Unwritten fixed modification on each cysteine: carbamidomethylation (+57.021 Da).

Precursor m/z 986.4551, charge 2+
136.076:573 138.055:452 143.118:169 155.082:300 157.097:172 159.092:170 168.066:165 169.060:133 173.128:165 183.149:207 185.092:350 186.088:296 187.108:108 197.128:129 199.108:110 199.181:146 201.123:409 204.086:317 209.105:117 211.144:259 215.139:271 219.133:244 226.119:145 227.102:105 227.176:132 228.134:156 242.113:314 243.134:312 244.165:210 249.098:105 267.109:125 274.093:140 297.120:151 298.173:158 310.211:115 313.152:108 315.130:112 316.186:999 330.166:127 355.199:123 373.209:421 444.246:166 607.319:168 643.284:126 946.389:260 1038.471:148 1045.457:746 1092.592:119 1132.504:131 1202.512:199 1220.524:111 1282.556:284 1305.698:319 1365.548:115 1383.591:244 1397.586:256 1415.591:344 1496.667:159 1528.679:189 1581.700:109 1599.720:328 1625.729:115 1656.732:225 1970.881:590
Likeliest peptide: EHINLGCDVDFDIAGPSI
Probability: 90%
Other contenders: -
Error: -4.4 ppm | Bonds covered: 8 of 17 | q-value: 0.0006 | From protein: Non-selective voltage-gated ion channel VDAC1 (Vdac1, Q60932) | Cleavage: one end was not made by the enzyme | Residues whose order the peaks leave open: E1-H2, I3-L5, G6-V9, D10-D12, S17-I18
Assignments: 219.133 [y2]; 316.186 [y3]; 373.209 [y4]; 444.246 [y5]; 267.109 [b2]; 607.319 [b5]; 1038.471 [b9]; 1415.591 [b12]; 1528.679 [b13]; 1599.720 [b14]; 1656.732 [b15]; 201.123 [y2-H2O]; 298.173 [y3-H2O]; 355.199 [y4-H2O]; 249.098 [b2-H2O]; 1282.556 [b11-H2O]; 1397.586 [b12-H2O]; 1581.700 [b14-H2O]; 226.119 [int. AGP]; 242.113 [int. GPS]; 313.152 [int. AGPS]

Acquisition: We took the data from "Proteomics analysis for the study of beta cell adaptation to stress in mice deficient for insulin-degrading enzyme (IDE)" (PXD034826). Sample from Mus musculus. Recorded for this sample: strain: NOD; material: pancreatic islets. The digestion used trypsin. MS used: timsTOF. Charge deconvolution was applied to those fragments whose charge was readable.